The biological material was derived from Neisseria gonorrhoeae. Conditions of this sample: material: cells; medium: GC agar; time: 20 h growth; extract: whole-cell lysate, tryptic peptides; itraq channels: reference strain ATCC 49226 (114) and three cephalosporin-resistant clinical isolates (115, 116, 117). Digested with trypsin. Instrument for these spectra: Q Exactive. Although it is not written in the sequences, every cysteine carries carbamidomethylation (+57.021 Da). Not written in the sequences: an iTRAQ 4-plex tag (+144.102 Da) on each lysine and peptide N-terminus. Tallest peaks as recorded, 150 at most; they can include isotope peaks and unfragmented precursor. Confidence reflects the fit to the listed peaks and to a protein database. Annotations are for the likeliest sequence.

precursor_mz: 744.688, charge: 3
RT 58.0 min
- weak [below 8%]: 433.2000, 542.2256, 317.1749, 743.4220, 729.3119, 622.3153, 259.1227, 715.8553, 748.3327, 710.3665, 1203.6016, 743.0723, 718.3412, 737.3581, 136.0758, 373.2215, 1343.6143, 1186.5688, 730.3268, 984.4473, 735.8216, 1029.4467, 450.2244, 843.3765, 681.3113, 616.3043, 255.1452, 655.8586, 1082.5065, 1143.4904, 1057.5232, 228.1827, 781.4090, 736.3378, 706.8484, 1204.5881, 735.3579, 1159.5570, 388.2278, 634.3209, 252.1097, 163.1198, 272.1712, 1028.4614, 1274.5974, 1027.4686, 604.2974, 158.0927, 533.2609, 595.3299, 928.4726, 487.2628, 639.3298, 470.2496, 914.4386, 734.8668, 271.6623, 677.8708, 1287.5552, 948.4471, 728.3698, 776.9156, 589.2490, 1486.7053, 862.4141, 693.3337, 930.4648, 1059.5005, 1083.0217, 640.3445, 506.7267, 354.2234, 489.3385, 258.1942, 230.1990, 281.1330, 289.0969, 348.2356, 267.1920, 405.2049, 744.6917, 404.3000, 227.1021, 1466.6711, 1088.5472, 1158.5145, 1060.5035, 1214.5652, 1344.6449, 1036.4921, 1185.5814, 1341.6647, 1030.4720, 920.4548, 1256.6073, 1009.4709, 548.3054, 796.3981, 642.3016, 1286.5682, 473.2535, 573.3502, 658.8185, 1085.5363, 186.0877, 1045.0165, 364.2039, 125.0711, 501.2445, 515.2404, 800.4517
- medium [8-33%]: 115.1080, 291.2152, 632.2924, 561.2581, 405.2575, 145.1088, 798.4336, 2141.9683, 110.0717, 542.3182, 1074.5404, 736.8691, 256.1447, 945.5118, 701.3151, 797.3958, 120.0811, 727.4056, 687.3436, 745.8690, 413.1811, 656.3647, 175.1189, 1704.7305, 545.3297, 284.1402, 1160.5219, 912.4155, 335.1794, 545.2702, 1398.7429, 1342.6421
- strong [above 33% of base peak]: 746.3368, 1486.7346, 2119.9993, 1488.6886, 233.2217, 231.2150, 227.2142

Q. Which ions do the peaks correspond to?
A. 291.2152 y1, 405.2575 y2, 542.3182 y3, 271.6623 y3^2+, 656.3647 y4, 727.4056 y5, 364.2039 y5^2+, 798.4336 y6, 945.5118 y7, 473.2535 y7^2+, 1074.5404 y8, 1203.6016 y9, 1486.7053 y11, 433.2000 b2, 561.2581 b3, 632.2924 b4, 746.3368 b5, 1158.5145 b8, 1287.5552 b9, 388.2278 y2-NH3, 639.3298 y4-NH3, 710.3665 y5-NH3, 781.4090 y6-NH3, 928.4726 y7-NH3, 1057.5232 y8-NH3, 1185.5814 y9-H2O, 1186.5688 y9-NH3, 734.8668 y11-H2O^2+, 735.3579 y11-NH3^2+, 729.3119 b5-NH3, 405.2049 a2, 533.2609 a3, 604.2974 a4, 718.3412 a5, 744.6917 p^3+, 413.1811 internal PWE, 542.2256 internal PWEE, 110.0717 H immonium, 120.0811 F immonium, 145.1088 cleaved tag, 115.1080 tag reporter

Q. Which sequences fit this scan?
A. QCQANPWEEFAANHNK
How sure: 99%
Also possible: none

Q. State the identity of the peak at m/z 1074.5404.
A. m/z 1074.5404, ion y8, the last 8 residues (EFAANHNK), charge 1+.